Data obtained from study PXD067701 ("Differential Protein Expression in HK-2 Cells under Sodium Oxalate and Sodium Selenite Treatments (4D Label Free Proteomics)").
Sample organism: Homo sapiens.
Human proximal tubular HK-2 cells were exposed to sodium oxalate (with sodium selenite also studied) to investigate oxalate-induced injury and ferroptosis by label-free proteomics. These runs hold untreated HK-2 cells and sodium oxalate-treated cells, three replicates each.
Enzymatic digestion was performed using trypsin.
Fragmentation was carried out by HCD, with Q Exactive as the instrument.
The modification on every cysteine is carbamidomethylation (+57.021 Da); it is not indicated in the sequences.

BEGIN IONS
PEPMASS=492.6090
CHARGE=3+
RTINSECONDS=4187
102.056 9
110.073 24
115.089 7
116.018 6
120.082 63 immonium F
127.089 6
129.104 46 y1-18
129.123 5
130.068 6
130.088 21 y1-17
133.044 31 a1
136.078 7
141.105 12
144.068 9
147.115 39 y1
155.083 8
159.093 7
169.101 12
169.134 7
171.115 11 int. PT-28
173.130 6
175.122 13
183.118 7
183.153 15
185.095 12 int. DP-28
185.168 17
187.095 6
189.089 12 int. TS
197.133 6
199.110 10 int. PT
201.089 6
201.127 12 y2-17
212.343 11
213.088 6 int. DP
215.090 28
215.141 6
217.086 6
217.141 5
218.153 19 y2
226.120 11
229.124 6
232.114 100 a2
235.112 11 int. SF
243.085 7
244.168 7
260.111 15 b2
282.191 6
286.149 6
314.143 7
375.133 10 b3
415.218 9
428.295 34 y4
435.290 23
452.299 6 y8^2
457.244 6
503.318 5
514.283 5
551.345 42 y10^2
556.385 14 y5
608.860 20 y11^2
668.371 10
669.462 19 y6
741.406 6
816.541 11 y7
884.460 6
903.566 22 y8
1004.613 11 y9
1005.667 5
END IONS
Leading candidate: CVDPTSFLKPIAK (confidence 99%)
Molecular formula: C67H110N16O19S
Calculated monoisotopic mass: 1474.7854 Da
Bonds covered: 10 of 12
Source protein: Small subunit processome component 20 homolog (UTP20, O75691)
Residues: 1384-1396
Precursor neutral mass: 1474.805 Da
Order not shown by the fragments: C1-V2, P10-I11